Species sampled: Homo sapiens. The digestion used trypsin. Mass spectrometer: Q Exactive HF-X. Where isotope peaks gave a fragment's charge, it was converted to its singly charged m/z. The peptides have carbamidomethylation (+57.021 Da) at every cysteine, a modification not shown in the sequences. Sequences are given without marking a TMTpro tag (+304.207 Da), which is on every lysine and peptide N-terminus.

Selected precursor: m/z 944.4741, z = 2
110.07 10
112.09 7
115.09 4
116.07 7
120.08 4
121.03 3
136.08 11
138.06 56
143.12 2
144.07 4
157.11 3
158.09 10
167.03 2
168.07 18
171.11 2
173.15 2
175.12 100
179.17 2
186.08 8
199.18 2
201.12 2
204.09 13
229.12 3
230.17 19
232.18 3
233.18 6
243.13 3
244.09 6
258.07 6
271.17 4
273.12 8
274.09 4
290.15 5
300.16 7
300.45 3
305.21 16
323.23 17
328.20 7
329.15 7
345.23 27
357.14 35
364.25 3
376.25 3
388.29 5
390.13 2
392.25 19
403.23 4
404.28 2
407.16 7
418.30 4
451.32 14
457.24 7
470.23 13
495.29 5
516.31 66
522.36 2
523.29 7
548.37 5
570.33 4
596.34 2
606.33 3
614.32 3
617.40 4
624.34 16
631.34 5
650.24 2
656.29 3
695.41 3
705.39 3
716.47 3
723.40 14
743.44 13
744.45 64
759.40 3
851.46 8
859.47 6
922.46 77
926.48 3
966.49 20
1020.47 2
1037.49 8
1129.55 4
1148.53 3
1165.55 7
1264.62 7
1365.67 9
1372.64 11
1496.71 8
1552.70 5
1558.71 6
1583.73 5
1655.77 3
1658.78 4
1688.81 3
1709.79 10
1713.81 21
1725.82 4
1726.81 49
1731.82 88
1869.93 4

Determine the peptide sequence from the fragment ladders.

The precursor's neutral mass is 1886.934 Da, given m/z 944.4741 and charge 2+.

In the y series, reading runs from the C-terminus and begins at water plus a proton (19.018):
y1 175.12: +156.10 = R
y2 290.15: +115.03 = D
y3 403.23: +113.08 = L/I
y4 516.31: +113.08 = L/I
y5 631.34: +115.03 = D
y6 759.40: +128.06 = Q
y7 922.46: +163.06 = Y
y8 1037.49: +115.03 = D
y9 1165.55: +128.06 = Q
y10 1264.62: +99.07 = V
y11 1365.67: +101.05 = T
y12 1496.71: +131.04 = M
Gap from the last y ion to MH+: 391.23 = S with the terminal +304.21

Beginning at a proton (1.007), read the b ions from the N-terminus:
b1 392.25: +391.24 = S with the terminal +304.21
b2 523.29: +131.04 = M
b3 624.34: +101.05 = T
b4 723.40: +99.06 = V
b5 851.46: +128.06 = Q
b6 966.49: +115.03 = D
b7 1129.55: +163.06 = Y
b9 1372.64: +243.09 = a gap that could be D + Q, or E + N, or G + W

The matching sequence is SMTVQDYQDLIDR, which has a calculated mass of 1886.937 Da. Note that the steps do not separate L from I.

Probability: 99%
Fragment annotation: 112.09: immonium R-NH3, 136.08: immonium Y, 157.11: y1-H2O, 158.09: y1-NH3, 175.12: y1, 201.12: int(TV), 229.12: int(DL), 244.09: int(QD), 273.12: y2-NH3, 290.15: y2, 305.21: tag ion, 364.25: a1, 392.25: b1, 403.23: y3, 407.16: int(QDY), 495.29: a2, 516.31: y4, 523.29: b2, 596.34: a3, 606.33: b3-H2O, 614.32: y5-NH3, 624.34: b3, 631.34: y5, 695.41: a4, 705.39: b4-H2O, 723.40: b4, 759.40: y6, 851.46: b5, 922.46: y7, 966.49: b6, 1020.47: y8-NH3, 1037.49: y8, 1129.55: b7, 1148.53: y9-NH3, 1165.55: y9, 1264.62: y10, 1365.67: y11, 1372.64: b9, 1496.71: y12